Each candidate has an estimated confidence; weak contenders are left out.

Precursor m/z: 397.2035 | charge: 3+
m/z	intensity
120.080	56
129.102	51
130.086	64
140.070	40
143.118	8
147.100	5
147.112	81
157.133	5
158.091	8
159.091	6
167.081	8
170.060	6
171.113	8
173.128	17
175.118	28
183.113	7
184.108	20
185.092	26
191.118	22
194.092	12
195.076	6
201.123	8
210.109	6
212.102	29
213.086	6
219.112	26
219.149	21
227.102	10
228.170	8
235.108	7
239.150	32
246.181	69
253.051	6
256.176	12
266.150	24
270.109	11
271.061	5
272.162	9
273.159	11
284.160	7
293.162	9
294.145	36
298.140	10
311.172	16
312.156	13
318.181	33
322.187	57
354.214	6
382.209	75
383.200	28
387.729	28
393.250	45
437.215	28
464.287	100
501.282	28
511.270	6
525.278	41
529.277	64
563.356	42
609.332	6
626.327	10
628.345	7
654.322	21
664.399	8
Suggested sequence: VRPGDEVDFR
Reliability: 0.99
Competing matches: none found
Chemical formula: C51H80N16O17
Precursor mass error: -0.1 ppm
Backbone bonds with an ion: 6 of 9
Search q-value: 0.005
Source protein: Probable fatty acid synthase Fas (Fatty acid synthetase) (fas, P95029)
Position in protein: 1287-1296
Organism: Mycobacterium tuberculosis
Neutral mass: 1188.589 Da
Interpreted peaks: 120.080 b2-NH3++, 158.091 y1-NH3, 175.118 y1, 210.109 y3-H2O++, 219.112 y3++, 239.150 b2-NH3, 256.176 b2, 270.109 int PGD, 322.187 y2, 437.215 y3, 525.278 b5, 626.327 a6, 654.322 b6

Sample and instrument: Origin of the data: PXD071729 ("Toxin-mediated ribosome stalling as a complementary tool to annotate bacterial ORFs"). The sample was prepared from Mycobacterium tuberculosis H37Rv. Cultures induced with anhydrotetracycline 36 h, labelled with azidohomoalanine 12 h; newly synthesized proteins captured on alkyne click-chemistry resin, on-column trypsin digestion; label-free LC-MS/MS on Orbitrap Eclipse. Proteolytic enzyme: trypsin. Note that the instrument was Orbitrap Eclipse.